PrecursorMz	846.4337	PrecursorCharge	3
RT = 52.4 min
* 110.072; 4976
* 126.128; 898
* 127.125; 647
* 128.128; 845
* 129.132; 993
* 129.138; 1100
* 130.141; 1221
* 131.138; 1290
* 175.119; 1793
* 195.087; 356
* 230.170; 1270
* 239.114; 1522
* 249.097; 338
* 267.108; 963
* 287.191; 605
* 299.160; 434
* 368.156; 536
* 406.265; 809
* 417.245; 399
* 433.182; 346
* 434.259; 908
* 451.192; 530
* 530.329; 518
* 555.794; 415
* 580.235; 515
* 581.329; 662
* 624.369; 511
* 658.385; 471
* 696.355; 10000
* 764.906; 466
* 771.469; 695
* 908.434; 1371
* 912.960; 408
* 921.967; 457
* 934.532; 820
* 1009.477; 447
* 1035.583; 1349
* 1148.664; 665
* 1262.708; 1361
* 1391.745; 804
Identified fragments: 110.072 is H immonium | 175.119 is y1 | 368.156 is int(THE) | 417.245 is y3 | 530.329 is y4 | 658.385 is y5 | 764.906 is y12^2 | 771.469 is y6 | 934.532 is y7 | 1035.583 is y8 | 1148.664 is y9 | 1262.708 is y10 | 1391.745 is y11
Top candidate: TKGFFDPNTHENLTYLQLLER via the M+1 peak - very likely, 90%
Share of listed intensity explained: 33%
Order not shown by the fragments: T1-T9, L19-E20

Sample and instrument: Taxonomy: Homo sapiens. Conditions of this sample: strain: U1810; material: lung cancer cell line cells; time: 32 h after transfection; method: TMT-10plex, HiRIEF, Q Exactive. Which fragmentation method? HCD.